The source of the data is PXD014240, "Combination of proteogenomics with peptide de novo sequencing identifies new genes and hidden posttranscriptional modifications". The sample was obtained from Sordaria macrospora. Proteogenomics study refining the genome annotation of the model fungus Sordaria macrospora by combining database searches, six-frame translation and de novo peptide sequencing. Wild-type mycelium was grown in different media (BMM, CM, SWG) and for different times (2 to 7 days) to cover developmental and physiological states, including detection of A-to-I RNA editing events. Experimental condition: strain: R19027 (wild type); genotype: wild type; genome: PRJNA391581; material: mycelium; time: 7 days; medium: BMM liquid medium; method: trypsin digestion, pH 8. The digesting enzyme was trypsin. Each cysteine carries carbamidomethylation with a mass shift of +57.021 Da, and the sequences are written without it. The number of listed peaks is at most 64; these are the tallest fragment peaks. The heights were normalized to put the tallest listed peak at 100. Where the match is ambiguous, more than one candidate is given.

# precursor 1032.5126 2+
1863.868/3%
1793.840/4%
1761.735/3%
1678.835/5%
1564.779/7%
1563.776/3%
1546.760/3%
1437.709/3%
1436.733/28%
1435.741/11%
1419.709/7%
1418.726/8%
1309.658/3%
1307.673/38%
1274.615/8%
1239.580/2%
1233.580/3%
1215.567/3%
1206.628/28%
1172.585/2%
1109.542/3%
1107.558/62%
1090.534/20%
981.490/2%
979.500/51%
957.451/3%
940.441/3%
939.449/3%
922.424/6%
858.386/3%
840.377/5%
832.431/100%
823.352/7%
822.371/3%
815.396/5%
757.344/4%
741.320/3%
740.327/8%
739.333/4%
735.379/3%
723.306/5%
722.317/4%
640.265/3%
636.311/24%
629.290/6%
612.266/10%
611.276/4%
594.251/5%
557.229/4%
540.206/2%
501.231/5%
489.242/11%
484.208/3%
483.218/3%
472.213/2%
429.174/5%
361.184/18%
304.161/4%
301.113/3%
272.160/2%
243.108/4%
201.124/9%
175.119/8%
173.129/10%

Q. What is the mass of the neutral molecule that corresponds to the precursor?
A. Subtract 1.00728 from the m/z and multiply the result by 2: 2063.011 Da.

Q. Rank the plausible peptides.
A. {"TVADNQQTVQFPVFQGER": 0.99}

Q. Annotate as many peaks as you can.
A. 175.119 [y1] | 304.161 [y2] | 361.184 [y3] | 489.242 [y4] | 636.311 [y5] | 735.379 [y6] | 832.431 [y7] | 979.500 [y8] | 1107.558 [y9] | 1206.628 [y10] | 1307.673 [y11] | 1435.741 [y12] | 201.124 [b2] | 272.160 [b3] | 501.231 [b5] | 629.290 [b6] | 757.344 [b7] | 472.213 [y4-17] | 1090.534 [y9-17] | 1546.760 [y13-17] | 483.218 [b5-18] | 484.208 [b5-17] | 611.276 [b6-18] | 612.266 [b6-17] | 739.333 [b7-18] | 740.327 [b7-17] | 840.377 [b8-18] | 939.449 [b9-18] | 940.441 [b9-17] | 1215.567 [b11-17] | 173.129 [a2] | 243.108 [int(NQ)] | 301.113 [int(ADN)] | 429.174 [int(ADNQ)]

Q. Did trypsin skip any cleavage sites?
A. Zero missed sites.

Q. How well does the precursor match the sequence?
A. Compared with the calculated m/z (1032.5109), the error amounts to +1.7 ppm.

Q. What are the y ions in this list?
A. y1, y2, y3, y4, y5, y6, y7, y8, y9, y10, y11 and y12.